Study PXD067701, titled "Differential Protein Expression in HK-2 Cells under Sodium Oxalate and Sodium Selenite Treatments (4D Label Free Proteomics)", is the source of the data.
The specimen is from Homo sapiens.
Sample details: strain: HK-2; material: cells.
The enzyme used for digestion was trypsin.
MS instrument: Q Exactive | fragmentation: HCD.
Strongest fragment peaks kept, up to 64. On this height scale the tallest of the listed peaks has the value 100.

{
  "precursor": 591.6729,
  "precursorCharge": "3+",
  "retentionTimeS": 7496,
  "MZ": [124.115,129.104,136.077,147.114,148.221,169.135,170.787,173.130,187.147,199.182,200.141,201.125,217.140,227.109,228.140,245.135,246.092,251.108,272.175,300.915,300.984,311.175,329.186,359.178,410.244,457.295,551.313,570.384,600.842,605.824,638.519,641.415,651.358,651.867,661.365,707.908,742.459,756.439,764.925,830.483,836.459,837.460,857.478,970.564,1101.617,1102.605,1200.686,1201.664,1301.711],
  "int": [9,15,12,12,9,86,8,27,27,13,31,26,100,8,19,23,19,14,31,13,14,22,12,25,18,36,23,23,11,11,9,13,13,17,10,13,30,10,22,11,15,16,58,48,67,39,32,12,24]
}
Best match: IMNLTVMLDTALGKPR
How sure: confident
Other contenders: none found
Formula: C77H137N21O22S2 | Mass error: +15.8 ppm | Intensity explained: 60% | Bonds covered: 12 of 15 | Protein's organism: Homo sapiens | Order not fixed by the main ion series: I1-M2, G13-K14, P15-R16
Explained peaks:
m/z 272.175: y2
m/z 457.295: y4
m/z 570.384: y5
m/z 641.415: y6
m/z 742.459: y7
m/z 857.478: y8
m/z 970.564: y9
m/z 1101.617: y10
m/z 551.313: y10^2
m/z 1200.686: y11
m/z 600.842: y11^2
m/z 1301.711: y12
m/z 651.358: y12^2
m/z 707.908: y13^2
m/z 764.925: y14^2
m/z 245.135: b2
m/z 359.178: b3
m/z 217.140: a2
m/z 173.130: int. TV-CO
m/z 201.125: int. TV
m/z 246.092: int. MN
m/z 311.175: int. NLT-H2O
m/z 329.186: int. NLT